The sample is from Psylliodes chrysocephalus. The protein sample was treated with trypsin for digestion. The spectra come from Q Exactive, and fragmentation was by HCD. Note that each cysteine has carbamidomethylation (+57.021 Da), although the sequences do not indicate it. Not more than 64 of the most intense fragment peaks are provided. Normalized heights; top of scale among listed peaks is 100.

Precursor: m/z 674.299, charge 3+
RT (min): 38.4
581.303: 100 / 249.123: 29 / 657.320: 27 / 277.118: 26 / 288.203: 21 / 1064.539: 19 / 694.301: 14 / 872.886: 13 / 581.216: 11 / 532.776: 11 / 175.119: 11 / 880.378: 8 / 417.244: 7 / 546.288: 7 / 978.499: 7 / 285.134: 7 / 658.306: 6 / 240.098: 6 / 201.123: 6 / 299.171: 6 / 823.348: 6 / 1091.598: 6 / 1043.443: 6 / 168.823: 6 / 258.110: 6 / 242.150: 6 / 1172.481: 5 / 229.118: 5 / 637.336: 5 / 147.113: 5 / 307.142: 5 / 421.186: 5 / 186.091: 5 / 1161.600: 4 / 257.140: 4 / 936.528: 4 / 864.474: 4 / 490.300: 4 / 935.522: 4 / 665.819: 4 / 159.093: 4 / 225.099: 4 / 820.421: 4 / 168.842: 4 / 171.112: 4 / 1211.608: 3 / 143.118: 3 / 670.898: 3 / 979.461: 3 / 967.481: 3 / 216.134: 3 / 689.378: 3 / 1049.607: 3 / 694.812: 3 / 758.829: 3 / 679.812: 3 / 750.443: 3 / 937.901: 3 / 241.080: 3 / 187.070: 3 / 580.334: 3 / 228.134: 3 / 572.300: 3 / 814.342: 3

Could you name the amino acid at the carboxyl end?
Residue: lysine (K).

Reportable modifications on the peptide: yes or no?
No modification to report.

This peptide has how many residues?
The peptide is 15 residues long.

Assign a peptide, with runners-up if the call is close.
FEVEESKEYWICNCK (99%)

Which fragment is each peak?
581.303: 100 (unknown) / 249.123: 29 (a2) / 657.320: 27 (unknown) / 277.118: 26 (b2) / 288.203: 21 (unknown) / 1064.539: 19 (unknown) / 694.301: 14 (y5) / 872.886: 13 (y13++) / 581.216: 11 (y4) / 532.776: 11 (unknown) / 175.119: 11 (unknown) / 880.378: 8 (y6) / 417.244: 7 (unknown) / 546.288: 7 (unknown) / 978.499: 7 (unknown) / 285.134: 7 (unknown) / 658.306: 6 (unknown) / 240.098: 6 (unknown) / 201.123: 6 (unknown) / 299.171: 6 (unknown) / 823.348: 6 (y12++) / 1091.598: 6 (unknown) / 1043.443: 6 (y7) / 168.823: 6 (unknown) / 258.110: 6 (unknown) / 242.150: 6 (unknown) / 1172.481: 5 (y8) / 229.118: 5 (unknown) / 637.336: 5 (unknown) / 147.113: 5 (y1) / 307.142: 5 (y2) / 421.186: 5 (y3) / 186.091: 5 (unknown) / 1161.600: 4 (unknown) / 257.140: 4 (unknown) / 936.528: 4 (unknown) / 864.474: 4 (unknown) / 490.300: 4 (unknown) / 935.522: 4 (unknown) / 665.819: 4 (unknown) / 159.093: 4 (imm W) / 225.099: 4 (unknown) / 820.421: 4 (unknown) / 168.842: 4 (unknown) / 171.112: 4 (unknown) / 1211.608: 3 (unknown) / 143.118: 3 (unknown) / 670.898: 3 (unknown) / 979.461: 3 (unknown) / 967.481: 3 (unknown) / 216.134: 3 (unknown) / 689.378: 3 (unknown) / 1049.607: 3 (unknown) / 694.812: 3 (unknown) / 758.829: 3 (y11++) / 679.812: 3 (unknown) / 750.443: 3 (unknown) / 937.901: 3 (unknown) / 241.080: 3 (unknown) / 187.070: 3 (unknown) / 580.334: 3 (unknown) / 228.134: 3 (unknown) / 572.300: 3 (unknown) / 814.342: 3 (y12-H2O++)

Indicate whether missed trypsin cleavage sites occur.
Missed sites: 1, after K7.

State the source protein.
Iron-binding zinc finger CDGSH type domain-containing protein (PSYICH_LOCUS4852, A0A9P0GAE2), residues 244 to 258.

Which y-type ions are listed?
y1, y2, y3, y4, y5, y6, y7, y8, y11, y12 and y13.